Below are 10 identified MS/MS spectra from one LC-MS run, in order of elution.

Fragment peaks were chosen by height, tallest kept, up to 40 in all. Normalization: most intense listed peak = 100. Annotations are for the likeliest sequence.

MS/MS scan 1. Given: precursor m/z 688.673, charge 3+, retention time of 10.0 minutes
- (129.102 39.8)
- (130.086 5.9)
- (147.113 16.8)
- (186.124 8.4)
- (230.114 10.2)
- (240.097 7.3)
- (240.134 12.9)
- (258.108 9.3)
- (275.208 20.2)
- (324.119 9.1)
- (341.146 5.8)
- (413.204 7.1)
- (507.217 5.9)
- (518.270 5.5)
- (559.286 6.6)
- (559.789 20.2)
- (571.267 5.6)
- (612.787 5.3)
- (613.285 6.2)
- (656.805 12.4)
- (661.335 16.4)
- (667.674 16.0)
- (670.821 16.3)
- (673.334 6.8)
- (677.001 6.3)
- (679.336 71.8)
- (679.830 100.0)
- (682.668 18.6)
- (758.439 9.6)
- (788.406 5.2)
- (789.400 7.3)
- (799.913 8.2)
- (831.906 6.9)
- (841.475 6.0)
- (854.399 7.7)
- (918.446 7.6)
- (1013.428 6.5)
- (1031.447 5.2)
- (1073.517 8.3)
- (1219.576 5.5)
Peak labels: 129.102: y1-18, 275.208: y2, 682.668: precursor-18^3, 147.113: y1, 758.439: y7, 799.913: y15-64^2, 831.906: y15^2, 1013.428: b10-18, 841.475: y8-64, 507.217: b10-18^2, 130.086: y1-17, 571.267: b11-18^2, 1031.447: b10
Ranked matches:
- ESGKADRDGDKM(ox)APSVEKK: 90%
Calculated monoisotopic mass: 2062.9953 Da | Observed mass: 2062.997 Da

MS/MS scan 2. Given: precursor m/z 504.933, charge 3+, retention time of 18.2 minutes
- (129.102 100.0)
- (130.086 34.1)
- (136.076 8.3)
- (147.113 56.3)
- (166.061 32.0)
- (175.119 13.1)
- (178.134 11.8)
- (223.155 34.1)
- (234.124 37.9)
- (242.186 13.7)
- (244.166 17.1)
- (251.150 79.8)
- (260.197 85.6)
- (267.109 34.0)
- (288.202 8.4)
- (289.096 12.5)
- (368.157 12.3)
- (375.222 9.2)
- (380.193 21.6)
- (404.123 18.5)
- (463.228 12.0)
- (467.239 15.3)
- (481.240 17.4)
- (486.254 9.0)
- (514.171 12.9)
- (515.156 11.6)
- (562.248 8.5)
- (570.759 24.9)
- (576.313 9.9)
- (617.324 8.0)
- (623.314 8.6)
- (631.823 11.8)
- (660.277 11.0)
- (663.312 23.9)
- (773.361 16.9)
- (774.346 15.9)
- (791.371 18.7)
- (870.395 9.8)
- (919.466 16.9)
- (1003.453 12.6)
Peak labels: 129.102: y1-18, 260.197: y2, 251.150: b2, 147.113: y1, 223.155: a2, 130.086: y1-17, 267.109: internal HE, 663.312: y5, 380.193: b3, 791.371: y6, 404.123: internal C(cam)QD, 481.240: b4, 919.466: y7, 773.361: y6-18, 774.346: y6-17, 467.239: y11^3, 242.186: y2-18, 289.096: internal QC(cam), 368.157: internal HET, 463.228: b4-18, 631.823: y10^2, 576.313: b5-18, 375.222: y3, 486.254: y4-17, 623.314: y10-17^2
Ranked matches:
- LHETLKQC(cam)QDLK: 99%
Calculated monoisotopic mass: 1511.7766 Da | Observed mass: 1511.777 Da

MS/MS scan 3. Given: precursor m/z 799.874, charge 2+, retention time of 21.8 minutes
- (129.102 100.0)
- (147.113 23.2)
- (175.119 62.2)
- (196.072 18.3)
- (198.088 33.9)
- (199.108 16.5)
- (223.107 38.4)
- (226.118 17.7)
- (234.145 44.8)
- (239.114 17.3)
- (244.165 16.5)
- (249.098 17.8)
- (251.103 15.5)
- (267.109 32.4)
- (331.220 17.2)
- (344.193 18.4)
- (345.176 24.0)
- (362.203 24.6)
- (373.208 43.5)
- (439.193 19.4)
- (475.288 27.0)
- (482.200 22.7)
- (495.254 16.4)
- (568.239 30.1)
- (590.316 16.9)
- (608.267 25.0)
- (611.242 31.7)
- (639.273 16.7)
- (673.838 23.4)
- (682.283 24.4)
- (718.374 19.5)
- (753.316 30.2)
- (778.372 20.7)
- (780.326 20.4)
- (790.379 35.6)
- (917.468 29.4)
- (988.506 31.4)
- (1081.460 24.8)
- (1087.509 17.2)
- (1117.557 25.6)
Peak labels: 129.102: y1-18, 234.145: y2, 198.088: b2-18, 611.242: b5, 988.506: y9, 753.316: b7, 917.468: y8, 475.288: y4, 1117.557: y10, 362.203: y3, 682.283: b6, 345.176: y3-17, 147.113: y1, 482.200: b4, 718.374: y6, 344.193: y3-18, 590.316: y5
Ranked matches:
- (carb)-TAEHEAAQQDLQSK: 99%
Calculated monoisotopic mass: 1597.7332 Da | Observed mass: 1597.733 Da

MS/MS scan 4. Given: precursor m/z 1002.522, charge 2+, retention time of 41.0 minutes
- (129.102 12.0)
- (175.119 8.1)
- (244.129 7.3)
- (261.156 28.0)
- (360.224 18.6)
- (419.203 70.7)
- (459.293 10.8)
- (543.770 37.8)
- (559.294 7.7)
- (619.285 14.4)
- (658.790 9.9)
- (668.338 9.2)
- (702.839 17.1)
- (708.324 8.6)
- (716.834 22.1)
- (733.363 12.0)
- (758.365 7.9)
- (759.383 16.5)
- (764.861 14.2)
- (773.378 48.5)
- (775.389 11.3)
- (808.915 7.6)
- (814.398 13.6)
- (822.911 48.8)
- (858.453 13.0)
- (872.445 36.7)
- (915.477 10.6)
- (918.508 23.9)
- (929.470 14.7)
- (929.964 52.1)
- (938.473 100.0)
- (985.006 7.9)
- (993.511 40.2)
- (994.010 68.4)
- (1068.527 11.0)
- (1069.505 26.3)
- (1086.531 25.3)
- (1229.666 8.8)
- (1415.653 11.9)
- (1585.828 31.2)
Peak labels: 419.203: b3, 994.010: precursor-17^2, 822.911: b14^2, 773.378: b13^2, 993.511: precursor-18^2, 543.770: b9^2, 872.445: b7, 1585.828: y14, 261.156: y2, 1069.505: b9-17, 1086.531: b9, 918.508: y8, 716.834: b12^2, 360.224: y3, 929.470: b16^2, 619.285: b5, 764.861: b13-17^2, 814.398: b14-17^2, 129.102: y1-18, 775.389: b6, 1068.527: b9-18, 459.293: y4, 658.790: b11-17^2, 1229.666: y11, 708.324: b12-17^2, 758.365: b6-17, 244.129: y2-17
Ranked matches:
- RFDAERPVDC(cam)SVIVVNK: 99%
Calculated monoisotopic mass: 2003.0258 Da | Observed mass: 2003.029 Da

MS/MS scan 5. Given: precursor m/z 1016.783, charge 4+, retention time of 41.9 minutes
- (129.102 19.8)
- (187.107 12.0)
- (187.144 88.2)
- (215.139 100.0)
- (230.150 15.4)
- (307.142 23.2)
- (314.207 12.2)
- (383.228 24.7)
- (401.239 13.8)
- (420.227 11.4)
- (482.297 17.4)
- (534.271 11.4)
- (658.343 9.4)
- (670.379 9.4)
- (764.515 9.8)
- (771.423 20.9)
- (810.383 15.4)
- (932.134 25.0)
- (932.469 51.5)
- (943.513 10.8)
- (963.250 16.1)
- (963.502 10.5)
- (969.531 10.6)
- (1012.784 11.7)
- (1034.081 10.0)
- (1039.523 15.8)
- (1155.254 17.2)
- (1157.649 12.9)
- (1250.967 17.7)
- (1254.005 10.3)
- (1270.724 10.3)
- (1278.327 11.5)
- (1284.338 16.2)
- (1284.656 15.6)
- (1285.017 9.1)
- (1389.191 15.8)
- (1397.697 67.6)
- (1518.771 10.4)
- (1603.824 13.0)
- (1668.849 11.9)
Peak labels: 215.139: b2, 187.144: a2, 1397.697: y22^2, 932.469: y22^3 isotope, 932.134: y22^3, 383.228: b4-18, 307.142: y2, 129.102: y1-18, 1250.967: y31^3, 482.297: b5-18, 1155.254: y28^3, 963.250: y32^4, 1389.191: y22-17^2, 1039.523: y8, 1284.656: y20^2, 810.383: y6, 230.150: internal TK, 401.239: b4, 1603.824: y26^2, 1157.649: b11, 314.207: b3, 187.107: internal VS, 534.271: y4, 420.227: y3, 969.531: y15^2, 963.502: y32^4 isotope, 1518.771: y24^2, 1270.724: b12
Ranked matches:
- TLVSVTKEGLELPEDEEEKKKQEEKKTKFENLC(cam)K: 90%
Calculated monoisotopic mass: 4063.1035 Da | Observed mass: 4063.103 Da

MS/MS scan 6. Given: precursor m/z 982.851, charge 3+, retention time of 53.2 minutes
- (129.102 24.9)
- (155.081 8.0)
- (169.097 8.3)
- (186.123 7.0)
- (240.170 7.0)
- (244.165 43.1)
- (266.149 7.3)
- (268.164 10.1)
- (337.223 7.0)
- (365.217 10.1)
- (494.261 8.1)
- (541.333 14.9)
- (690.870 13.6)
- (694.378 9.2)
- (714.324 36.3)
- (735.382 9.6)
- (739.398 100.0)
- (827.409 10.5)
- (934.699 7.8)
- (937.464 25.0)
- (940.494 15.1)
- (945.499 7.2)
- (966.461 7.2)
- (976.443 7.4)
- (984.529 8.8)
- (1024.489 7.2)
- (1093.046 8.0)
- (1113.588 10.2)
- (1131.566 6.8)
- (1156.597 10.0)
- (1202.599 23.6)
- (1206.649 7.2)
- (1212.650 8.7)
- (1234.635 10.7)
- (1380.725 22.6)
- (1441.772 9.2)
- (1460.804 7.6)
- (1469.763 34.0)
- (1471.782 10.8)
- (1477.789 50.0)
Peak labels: 739.398: y14^2, 1477.789: y14, 244.165: y2, 1469.763: b16, 129.102: y1-18, 1202.599: b13, 1380.725: y13, 541.333: y5, 690.870: y13^2, 365.217: internal PGIP, 268.164: internal PGI, 735.382: b16^2, 1441.772: a16, 984.529: y9, 1212.650: y11, 169.097: b2-17, 494.261: internal PPAVE, 155.081: internal PG, 266.149: internal PPA, 945.499: b10, 186.123: b2, 1131.566: b12
Ranked matches:
- GKDAASSTKVDAAPGIPPAVESIQDSPLPK: 90%
Calculated monoisotopic mass: 2945.5346 Da | Observed mass: 2945.531 Da

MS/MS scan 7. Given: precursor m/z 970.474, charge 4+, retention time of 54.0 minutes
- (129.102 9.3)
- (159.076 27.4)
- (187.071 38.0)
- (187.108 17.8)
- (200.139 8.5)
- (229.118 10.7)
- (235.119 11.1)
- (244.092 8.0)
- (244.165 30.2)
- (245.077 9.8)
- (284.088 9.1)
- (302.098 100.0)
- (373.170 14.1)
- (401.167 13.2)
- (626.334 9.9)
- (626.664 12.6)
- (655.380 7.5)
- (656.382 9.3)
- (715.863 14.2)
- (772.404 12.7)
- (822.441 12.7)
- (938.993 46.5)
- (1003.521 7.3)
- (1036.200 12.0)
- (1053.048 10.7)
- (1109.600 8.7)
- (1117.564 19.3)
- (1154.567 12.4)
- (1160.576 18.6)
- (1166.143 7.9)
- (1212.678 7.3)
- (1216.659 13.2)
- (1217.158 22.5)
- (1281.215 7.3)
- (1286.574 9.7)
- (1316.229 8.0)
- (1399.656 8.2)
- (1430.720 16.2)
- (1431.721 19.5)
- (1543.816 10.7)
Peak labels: 302.098: b3, 938.993: y16^2, 187.071: b2, 244.165: y2, 159.076: a2, 1217.158: y21^2 isotope, 1431.721: y12 isotope, 1430.720: y12, 715.863: y12^2, 373.170: a4, 1216.659: y21^2, 401.167: b4, 772.404: y13^2, 626.664: y16^3 isotope, 235.119: internal PH, 1053.048: y18^2, 229.118: internal VE, 1543.816: y13, 626.334: y16^3, 245.077: internal ED, 129.102: y1-18, 284.088: b3-18, 1109.600: y19^2, 200.139: internal AK, 1316.229: y23^2, 1166.143: y20^2, 1003.521: y17^2
Ranked matches:
- DADVEDEDTEEAKTLIVEPHVIPNRGPYPYNQPK: 90%
Calculated monoisotopic mass: 3877.8646 Da | Observed mass: 3877.867 Da

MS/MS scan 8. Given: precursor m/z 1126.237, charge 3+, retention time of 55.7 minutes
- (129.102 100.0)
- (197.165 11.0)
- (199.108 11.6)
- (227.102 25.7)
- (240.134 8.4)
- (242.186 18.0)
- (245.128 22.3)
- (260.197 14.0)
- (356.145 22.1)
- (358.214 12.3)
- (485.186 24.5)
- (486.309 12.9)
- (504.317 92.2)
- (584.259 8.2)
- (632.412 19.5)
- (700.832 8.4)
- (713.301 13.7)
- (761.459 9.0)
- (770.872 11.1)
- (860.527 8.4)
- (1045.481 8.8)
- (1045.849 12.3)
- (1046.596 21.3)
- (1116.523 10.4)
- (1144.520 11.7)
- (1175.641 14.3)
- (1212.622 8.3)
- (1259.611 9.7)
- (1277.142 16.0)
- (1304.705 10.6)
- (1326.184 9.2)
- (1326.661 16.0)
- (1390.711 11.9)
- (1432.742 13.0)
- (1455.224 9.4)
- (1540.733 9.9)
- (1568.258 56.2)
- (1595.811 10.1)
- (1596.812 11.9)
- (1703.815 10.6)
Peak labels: 129.102: y1-18, 504.317: y4, 1568.258: y26^2, 227.102: internal PE, 245.128: internal PF, 356.145: internal PEE, 1046.596: y9, 632.412: y5, 242.186: b2, 1175.641: y10, 260.197: y2, 713.301: internal PEEEVE, 1432.742: y12, 486.309: y4-18, 358.214: internal PFI, 1045.849: y26^3, 1596.812: y13 isotope, 1390.711: y23^2, 199.108: internal TP, 1595.811: y13, 1455.224: y24^2, 1326.184: y22^2, 761.459: y6, 860.527: y7, 584.259: internal PEEEV
Ranked matches:
- KLPEEEVESSRTPWLYEQEGEVEKPFIK: 90%
Calculated monoisotopic mass: 3375.6875 Da | Observed mass: 3375.689 Da

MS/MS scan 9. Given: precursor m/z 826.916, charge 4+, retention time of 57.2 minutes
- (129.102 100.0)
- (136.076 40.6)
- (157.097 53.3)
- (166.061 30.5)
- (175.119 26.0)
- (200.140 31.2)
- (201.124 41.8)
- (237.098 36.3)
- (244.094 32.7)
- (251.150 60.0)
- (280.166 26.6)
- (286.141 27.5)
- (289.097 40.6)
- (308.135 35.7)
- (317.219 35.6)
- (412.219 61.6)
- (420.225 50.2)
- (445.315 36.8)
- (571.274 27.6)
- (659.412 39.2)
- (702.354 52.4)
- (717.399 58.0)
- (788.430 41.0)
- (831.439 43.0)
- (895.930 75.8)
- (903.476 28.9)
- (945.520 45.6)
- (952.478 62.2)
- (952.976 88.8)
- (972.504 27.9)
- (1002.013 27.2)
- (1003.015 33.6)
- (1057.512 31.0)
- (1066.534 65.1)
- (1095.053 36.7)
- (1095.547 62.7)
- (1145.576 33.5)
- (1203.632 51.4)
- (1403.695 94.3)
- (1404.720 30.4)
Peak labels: 129.102: y1-18, 1403.695: y13, 952.976: y17^2 isotope, 895.930: y16^2, 1066.534: y19^2, 1095.547: y20^2 isotope, 952.478: y17^2, 412.219: internal PTVN, 717.399: b6, 702.354: y13^2, 1203.632: y11, 420.225: b3, 831.439: b7, 201.124: internal TV, 289.097: internal C(cam)Q, 659.412: y6, 445.315: y4, 1095.053: y20^2, 317.219: y3, 1145.576: y21^2, 200.140: internal KA, 1057.512: y19-18^2, 903.476: y8, 571.274: internal PSTGEV, 286.141: internal PST, 1002.013: y18^2
Ranked matches:
- (carb)-KTFPTVNPSTGEVIC(cam)QVAEGDKEDVDKAVK: 99%
Calculated monoisotopic mass: 3303.6293 Da | Observed mass: 3303.635 Da

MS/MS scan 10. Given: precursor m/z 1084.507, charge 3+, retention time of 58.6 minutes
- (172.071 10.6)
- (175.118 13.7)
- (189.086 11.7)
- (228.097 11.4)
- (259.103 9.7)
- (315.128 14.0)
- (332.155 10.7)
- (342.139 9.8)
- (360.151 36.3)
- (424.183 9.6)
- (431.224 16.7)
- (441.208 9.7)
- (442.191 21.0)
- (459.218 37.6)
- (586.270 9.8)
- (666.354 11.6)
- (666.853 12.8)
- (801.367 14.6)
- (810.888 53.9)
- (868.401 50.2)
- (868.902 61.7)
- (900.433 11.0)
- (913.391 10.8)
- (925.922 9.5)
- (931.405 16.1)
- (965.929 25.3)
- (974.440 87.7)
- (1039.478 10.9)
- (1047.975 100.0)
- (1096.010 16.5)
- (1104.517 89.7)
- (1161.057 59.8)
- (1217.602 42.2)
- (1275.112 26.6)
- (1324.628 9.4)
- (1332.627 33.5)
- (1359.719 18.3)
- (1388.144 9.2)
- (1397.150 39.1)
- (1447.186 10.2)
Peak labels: 1047.975: y17^2, 1104.517: y18^2, 974.440: y16^2, 868.902: y14^2 isotope, 1161.057: y19^2, 810.888: y13^2, 868.401: y14^2, 1217.602: y20^2, 1397.150: y23^2, 459.218: b5, 360.151: b4, 1332.627: y22^2, 1275.112: y21^2, 965.929: y16-17^2, 442.191: b5-17, 431.224: a5, 1096.010: y18-17^2, 931.405: b9, 801.367: y7, 175.118: y1, 666.853: y11^2 isotope, 189.086: b2, 666.354: y11^2, 228.097: b3-18, 900.433: y8, 913.391: b9-18, 332.155: a4, 172.071: internal GN, 342.139: b4-18, 441.208: b5-18, 259.103: internal SGN, 925.922: y15^2, 1388.144: y23-18^2
Ranked matches:
- TSGNVEDDLIIFPDDC(cam)EFKRVPQC(cam)PSGR: 99%
Calculated monoisotopic mass: 3250.5023 Da | Observed mass: 3250.499 Da

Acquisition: Species sampled: Homo sapiens. The sample: clinical group: histologically normal; time: fetal; material: ovary; extract: basic reversed-phase peptide fractionation; method: basic reversed-phase fractionation, LTQ Orbitrap Elite; fraction: 05. Proteins were cut into peptides with trypsin. Precursors were fragmented using HCD.